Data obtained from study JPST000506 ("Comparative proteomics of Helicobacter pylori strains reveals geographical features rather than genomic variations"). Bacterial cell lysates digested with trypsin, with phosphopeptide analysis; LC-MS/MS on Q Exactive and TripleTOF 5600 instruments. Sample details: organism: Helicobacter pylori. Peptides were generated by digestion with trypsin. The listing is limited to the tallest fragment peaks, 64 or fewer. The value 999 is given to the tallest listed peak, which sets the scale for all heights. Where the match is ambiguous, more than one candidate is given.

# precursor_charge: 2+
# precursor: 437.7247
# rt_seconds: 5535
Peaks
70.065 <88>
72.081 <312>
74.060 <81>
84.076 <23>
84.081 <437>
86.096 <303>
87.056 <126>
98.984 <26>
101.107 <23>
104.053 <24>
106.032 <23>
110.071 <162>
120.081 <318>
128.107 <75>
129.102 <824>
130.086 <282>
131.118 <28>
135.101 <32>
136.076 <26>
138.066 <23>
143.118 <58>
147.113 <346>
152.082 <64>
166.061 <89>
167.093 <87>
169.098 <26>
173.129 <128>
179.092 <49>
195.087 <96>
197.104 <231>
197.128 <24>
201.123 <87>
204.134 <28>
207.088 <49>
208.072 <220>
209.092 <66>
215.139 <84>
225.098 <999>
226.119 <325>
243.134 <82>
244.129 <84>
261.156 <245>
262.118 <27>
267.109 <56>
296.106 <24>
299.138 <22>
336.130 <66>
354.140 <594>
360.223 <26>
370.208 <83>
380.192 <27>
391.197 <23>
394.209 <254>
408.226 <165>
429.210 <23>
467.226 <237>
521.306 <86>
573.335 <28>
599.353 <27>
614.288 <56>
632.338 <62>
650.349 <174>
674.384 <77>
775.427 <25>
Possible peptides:
#1 SHEIFNK, 0.99
PTMs: none
Theoretical neutral mass: 873.4345 Da
Matched intensity: 73%
Protein: Leucine--tRNA ligase (leuS, P56457)
Protein positions: 665-671
Measured neutral mass: 873.435 Da
Order not shown by the fragments: none
Fragment ions: 84.08 immonium K-17; 86.10 immonium L/I; 87.06 immonium N; 101.11 immonium K; 110.07 immonium H; 120.08 immonium F; 129.10 y1-18; 130.09 y1-17; 147.11 y1; 197.10 a2; 207.09 b2-18; 215.14 internal EI-28; 225.10 b2; 243.13 internal EI; 244.13 y2-17; 261.16 y2; 262.12 internal FN; 267.11 internal HE; 336.13 b3-18; 354.14 b3; 380.19 internal HEI; 391.20 y3-17; 394.21 y6(2+); 408.23 y3; 429.21 p-17(2+); 467.23 b4; 521.31 y4; 614.29 b5; 632.34 y5-18; 650.35 y5